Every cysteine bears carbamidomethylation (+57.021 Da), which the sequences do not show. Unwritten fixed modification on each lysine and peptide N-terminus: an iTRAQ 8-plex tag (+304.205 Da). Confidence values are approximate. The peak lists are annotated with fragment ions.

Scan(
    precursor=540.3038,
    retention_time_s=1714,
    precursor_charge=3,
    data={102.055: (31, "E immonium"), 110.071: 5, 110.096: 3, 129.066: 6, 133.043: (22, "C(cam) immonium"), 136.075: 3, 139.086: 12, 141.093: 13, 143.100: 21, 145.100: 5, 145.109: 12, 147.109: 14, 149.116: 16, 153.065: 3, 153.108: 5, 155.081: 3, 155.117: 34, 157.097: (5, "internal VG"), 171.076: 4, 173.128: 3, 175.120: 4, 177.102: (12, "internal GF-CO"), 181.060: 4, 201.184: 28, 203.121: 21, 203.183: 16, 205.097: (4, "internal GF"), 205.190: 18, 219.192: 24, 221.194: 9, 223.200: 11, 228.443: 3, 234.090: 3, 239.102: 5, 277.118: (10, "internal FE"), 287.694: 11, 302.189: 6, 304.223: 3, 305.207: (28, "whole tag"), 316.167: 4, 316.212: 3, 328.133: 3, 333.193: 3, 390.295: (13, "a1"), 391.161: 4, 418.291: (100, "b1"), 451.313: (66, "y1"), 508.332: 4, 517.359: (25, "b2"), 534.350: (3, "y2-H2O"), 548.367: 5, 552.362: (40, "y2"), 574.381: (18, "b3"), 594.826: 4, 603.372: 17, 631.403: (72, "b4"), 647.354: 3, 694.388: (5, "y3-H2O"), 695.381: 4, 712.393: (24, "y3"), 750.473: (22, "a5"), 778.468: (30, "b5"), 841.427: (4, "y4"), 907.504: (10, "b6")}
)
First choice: IVGGFECTK
Estimated probability: 0.99
Modifications: only the fixed ones
Formula: C58[13C]14H119N17[15N]2O20S
Calculated mass: 1617.9010 Da
Bond coverage: 8 of 8
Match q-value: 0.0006
Protein match: trypsin (A0A219KP13)
Species: Ctenopharyngodon idella
Observed mass: 1617.890 Da
Order not shown by the fragments: none

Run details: Digestion was done with trypsin. The mass spectrometer was Q Exactive.